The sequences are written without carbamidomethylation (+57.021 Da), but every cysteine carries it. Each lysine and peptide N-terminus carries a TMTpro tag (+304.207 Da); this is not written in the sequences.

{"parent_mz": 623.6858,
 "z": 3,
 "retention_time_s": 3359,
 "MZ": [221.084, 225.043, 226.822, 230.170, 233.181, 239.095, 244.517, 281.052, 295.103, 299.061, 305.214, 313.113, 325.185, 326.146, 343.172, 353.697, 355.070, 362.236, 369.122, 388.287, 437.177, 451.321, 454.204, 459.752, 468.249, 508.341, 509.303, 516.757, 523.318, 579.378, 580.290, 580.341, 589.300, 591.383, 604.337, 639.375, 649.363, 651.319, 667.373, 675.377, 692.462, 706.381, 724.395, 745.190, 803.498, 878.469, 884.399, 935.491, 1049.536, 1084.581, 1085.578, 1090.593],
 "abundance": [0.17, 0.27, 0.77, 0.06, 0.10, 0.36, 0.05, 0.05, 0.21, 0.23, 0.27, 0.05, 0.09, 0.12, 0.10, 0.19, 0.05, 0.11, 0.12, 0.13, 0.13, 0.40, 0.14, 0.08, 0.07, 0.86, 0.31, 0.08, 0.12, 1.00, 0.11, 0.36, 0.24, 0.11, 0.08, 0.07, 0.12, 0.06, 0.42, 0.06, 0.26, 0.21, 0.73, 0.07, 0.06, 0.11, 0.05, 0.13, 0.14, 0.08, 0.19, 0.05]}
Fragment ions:
305.214,tag ion
326.146,int(PGGN)
362.236,b1
451.321,y1
454.204,int(PGGNQ)
508.341,y2
509.303,b2
579.378,y3
580.341,b3
639.375,a4
649.363,b4-18
667.373,b4
692.462,y4
706.381,b5-18
724.395,b5
803.498,y5-17
878.469,b7
935.491,b8
1049.536,b9
Candidate sequences:
#1 GFASGPGGNQLAGK (confidence 0.99)
Modifications: only the fixed ones | Molecular formula: C70[13C]14H135N19[15N]4O24 | Calculated mass: 1868.0401 Da | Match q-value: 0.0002 | Precursor neutral mass: 1868.036 Da | Residues whose order the peaks leave open: P6-G7

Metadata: Cleavage enzyme: trypsin. Analysis was carried out on Orbitrap Fusion Lumos.